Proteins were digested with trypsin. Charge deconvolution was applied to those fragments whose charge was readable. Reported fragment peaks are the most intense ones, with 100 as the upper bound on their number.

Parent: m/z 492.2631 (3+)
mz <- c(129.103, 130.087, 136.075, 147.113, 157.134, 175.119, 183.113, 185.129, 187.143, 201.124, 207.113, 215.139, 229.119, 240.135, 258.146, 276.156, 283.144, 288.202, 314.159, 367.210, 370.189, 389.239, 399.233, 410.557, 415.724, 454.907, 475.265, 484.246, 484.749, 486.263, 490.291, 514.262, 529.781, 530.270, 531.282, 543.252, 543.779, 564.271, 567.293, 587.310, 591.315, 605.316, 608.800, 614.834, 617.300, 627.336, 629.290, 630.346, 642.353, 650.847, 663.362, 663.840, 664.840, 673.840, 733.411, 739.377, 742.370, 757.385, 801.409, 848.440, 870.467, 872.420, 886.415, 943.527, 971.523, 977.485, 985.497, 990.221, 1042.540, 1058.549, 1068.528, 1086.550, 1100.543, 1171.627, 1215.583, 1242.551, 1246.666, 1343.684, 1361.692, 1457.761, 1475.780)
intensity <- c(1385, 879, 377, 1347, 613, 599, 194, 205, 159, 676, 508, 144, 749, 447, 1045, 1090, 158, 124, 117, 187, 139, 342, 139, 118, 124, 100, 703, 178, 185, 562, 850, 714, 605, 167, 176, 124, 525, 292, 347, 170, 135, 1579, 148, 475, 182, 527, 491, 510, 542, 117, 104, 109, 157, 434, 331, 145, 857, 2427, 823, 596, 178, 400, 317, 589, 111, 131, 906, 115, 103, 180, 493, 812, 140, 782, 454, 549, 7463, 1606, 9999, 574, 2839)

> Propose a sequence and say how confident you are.
1. LDLREDKDTIEK (prob. 99%)

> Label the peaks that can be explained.
  129.103 y_1-H2O
  130.087 y_1-NH3
  147.113 y_1
  187.143 internal-TI-CO
  201.124 a_2
  215.139 internal-TI
  229.119 b_2
  258.146 y_2-H2O
  276.156 y_2
  367.210 y_6 2+
  389.239 y_3
  399.233 internal-LRE
  415.724 y_7-H2O 2+
  484.246 b_8-H2O 2+
  484.749 b_8-H2O 2+ isotope
  486.263 prec-H2O 3+
  490.291 y_4
  514.262 internal-DLRE
  543.779 b_9 2+
  567.293 y_9 2+
  587.310 y_5-H2O
  591.315 b_10-H2O 2+
  605.316 y_5
  614.834 y_10-H2O 2+
  664.840 b_11 2+
  733.411 y_6
  742.370 b_6
  848.440 y_7
  870.467 b_7
  977.485 y_8
  985.497 b_8
  1058.549 a_9
  1068.528 b_9-H2O
  1086.550 b_9
  1246.666 y_10
  1343.684 y_11-H2O
  1361.692 y_11